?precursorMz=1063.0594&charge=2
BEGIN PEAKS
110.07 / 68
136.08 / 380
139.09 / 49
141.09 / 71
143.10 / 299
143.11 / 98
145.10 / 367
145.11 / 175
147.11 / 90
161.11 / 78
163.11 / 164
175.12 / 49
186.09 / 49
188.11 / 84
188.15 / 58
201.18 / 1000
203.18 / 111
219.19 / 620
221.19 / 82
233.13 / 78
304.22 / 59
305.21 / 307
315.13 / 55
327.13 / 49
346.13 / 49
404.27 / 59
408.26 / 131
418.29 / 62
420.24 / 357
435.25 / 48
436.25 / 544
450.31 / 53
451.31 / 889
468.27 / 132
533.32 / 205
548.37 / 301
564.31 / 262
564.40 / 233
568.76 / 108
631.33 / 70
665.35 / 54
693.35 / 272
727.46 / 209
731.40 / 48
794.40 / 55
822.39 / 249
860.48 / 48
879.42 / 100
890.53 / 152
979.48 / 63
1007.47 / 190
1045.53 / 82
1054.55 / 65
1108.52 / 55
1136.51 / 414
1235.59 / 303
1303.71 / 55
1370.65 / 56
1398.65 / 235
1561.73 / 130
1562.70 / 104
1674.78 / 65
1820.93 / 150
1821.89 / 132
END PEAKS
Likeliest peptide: [iTRAQ8plex]-MQEEGQEVYYIK[iTRAQ8plex]
ID confidence: near certain, 99%
Modifications: an iTRAQ 8-plex tag on the N-terminus and an iTRAQ 8-plex tag on K12
Monoisotopic mass: 2124.1023 Da
Precursor mass error: +0.9 ppm
Intensity explained: 50%
Taxon: Penaeus vannamei
Precursor neutral mass: 2124.104 Da
Residues whose order the peaks leave open: none
Peak identities:
451.31 → y1+
564.40 → y2+
727.46 → y3+
890.53 → y4+
1303.71 → y8+
436.25 → b1+
564.31 → b2+
693.35 → b3+
822.39 → b4+
879.42 → b5+
1007.47 → b6+
1136.51 → b7+
1235.59 → b8+
1398.65 → b9+
1561.73 → b10+
1674.78 → b11+
408.26 → a1+
665.35 → a3+
794.40 → a4+
979.48 → a6+
1108.52 → a7+
1370.65 → a9+
1054.55 → prec-NH3++
186.09 → int GQ
315.13 → int EGQ
327.13 → int YY
136.08 → imm. Y
305.21 → intact tag

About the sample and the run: The sample was taken from Penaeus vannamei. Protein digestion was performed with trypsin. Run on Q Exactive HF.